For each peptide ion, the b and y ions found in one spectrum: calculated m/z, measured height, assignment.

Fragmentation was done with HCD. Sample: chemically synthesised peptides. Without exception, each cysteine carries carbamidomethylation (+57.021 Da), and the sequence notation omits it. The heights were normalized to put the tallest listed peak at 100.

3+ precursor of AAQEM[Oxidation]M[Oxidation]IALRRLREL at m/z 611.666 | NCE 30
132.102	26	y1
143.081	100	b2
271.140	48	b3
343.719	9	y5(2+)
400.183	18	b4
513.830	16	y8(2+)
530.330	10	y4
643.890	17	y10(2+)
717.408	25	y11(2+)
781.929	72	y12(2+)
845.958	51	y13(2+)

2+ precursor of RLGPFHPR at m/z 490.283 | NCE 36
175.119	87	y1
272.172	45	y2
571.335	60	b5
708.394	100	b6
710.373	66	y6
823.457	68	y7

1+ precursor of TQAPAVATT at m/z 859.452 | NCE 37
120.066	1	y1
221.113	11	y2
230.114	100	b2
292.150	1	y3
301.151	51	b3
391.219	1	y4
398.203	7	b4
469.241	8	b5
559.309	7	y6
568.309	5	b6
630.346	1	y7
639.346	1	b7
740.394	1	b8

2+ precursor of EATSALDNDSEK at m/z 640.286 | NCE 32
147.113	41	y1
201.087	40	b2
363.187	20	y3
592.257	39	y5
707.284	88	y6
820.368	100	y7
891.405	74	y8
978.437	64	y9
1079.485	32	y10

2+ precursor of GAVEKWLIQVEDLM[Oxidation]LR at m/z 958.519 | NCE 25
175.119	9	y1
228.134	5	b3
288.203	5	y2
357.177	41	b4
435.238	12	y3
485.272	20	b5
548.323	29	y4
663.349	20	y5
671.351	63	b6
780.434	34	y12(2+)
784.435	73	b7
792.392	49	y6
844.956	28	y13(2+)
891.460	46	y7
894.490	5	y14(2+)
897.519	82	b8
1019.519	100	y8
1025.578	26	b9
1124.646	28	b10
1132.603	83	y9
1245.687	64	y10
1253.689	13	b11
1368.716	18	b12
1431.766	55	y11

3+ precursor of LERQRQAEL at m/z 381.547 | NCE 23
132.102	14	y1
243.134	4	b2
342.201	2	b5(2+)
406.230	3	b6(2+)
441.749	23	b7(2+)
450.754	2	y7(2+)
506.270	100	b8(2+)
515.275	7	y8(2+)

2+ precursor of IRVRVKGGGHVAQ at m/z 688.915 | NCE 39
147.076	21	y1
218.114	15	y2
270.192	10	b2
454.241	5	y4
462.299	6	b9(2+)
530.828	100	b10(2+)
580.362	63	b11(2+)
615.881	45	b12(2+)
624.430	10	b5
923.590	11	b9
1060.649	6	b10
1107.638	13	y11

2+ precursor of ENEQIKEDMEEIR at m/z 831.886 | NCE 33
175.119	22	y1
244.093	23	b2
288.203	43	y2
373.135	17	b3
417.246	13	y3
501.194	18	b4
525.250	7	y8(2+)
546.288	8	y4
581.792	4	y9(2+)
614.278	7	b5
645.822	7	y10(2+)
677.329	39	y5
710.343	10	y11(2+)
767.364	13	y12(2+)
792.356	35	y6
871.416	4	b7
921.398	65	y7
986.443	6	b8
1049.493	100	y8
1117.483	1	b9
1162.577	44	y9
1290.636	11	y10
1375.568	2	b11
1419.678	4	y11

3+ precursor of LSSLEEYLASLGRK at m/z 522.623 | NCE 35
147.113	59	y1
201.123	88	b2
360.235	11	y3
401.239	16	b4
473.319	21	y4
518.793	15	y9(2+)
560.352	50	y5
583.314	50	y10(2+)
631.389	100	y6
639.856	30	y11(2+)
683.372	92	y12(2+)
726.888	91	y13(2+)
744.473	36	y7
907.536	39	y8
1036.579	26	y9
1165.621	24	y10

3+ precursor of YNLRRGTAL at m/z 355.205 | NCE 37
132.102	100	y1
203.139	20	y2
278.114	27	b2
337.209	14	y6(2+)
352.204	22	b5(2+)
380.714	10	b6(2+)
393.751	13	y7(2+)
431.238	39	b7(2+)
450.772	39	y8(2+)
517.309	12	y5
861.469	16	b7